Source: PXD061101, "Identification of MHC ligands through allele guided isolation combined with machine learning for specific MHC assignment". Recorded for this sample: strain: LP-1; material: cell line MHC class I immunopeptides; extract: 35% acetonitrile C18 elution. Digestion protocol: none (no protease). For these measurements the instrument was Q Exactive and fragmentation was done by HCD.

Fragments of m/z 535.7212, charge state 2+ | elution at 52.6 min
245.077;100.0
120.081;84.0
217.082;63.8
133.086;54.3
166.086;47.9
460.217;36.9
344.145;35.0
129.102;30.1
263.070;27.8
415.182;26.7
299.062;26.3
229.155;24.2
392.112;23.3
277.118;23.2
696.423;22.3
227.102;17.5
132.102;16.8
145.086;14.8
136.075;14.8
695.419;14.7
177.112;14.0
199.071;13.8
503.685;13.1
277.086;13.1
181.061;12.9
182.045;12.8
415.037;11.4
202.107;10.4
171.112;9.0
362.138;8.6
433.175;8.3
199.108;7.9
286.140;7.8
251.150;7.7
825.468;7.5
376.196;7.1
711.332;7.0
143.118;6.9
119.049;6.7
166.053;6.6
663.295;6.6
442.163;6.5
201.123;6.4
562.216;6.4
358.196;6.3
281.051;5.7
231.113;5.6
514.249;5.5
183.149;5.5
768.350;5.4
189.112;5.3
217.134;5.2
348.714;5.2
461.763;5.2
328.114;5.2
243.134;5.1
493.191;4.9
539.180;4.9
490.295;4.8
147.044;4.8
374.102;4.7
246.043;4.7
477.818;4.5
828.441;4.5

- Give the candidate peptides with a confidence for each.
    DEVAVDM[Oxidation]EF (very strong, 99%)

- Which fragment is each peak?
  120.081 F immonium
166.086 y1+
217.082 a2+
245.077 b2+
277.118 y2-H2O+
286.140 int AVD
344.145 b3+
362.138 int VDM[Oxidation]
374.102 int DM[Oxidation]E-H2O
392.112 int DM[Oxidation]E
415.182 b4+
433.175 int AVDM[Oxidation]
442.163 y3+
493.191 y4-CH4SO+
514.249 b5+
539.180 y4-H2O+
663.295 y6-CH4SO+

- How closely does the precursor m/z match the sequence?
  Computed m/z 535.7210, giving +0.4 ppm error.

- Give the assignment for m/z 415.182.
  m/z 415.182 is assigned as b4+, that is, the first 4 residues (DEVA), charge 1+.

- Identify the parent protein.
  Eukaryotic translation initiation factor 3 subunit F (EIF3F, O00303), residues 144 to 152.

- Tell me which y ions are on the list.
  y1 and y3.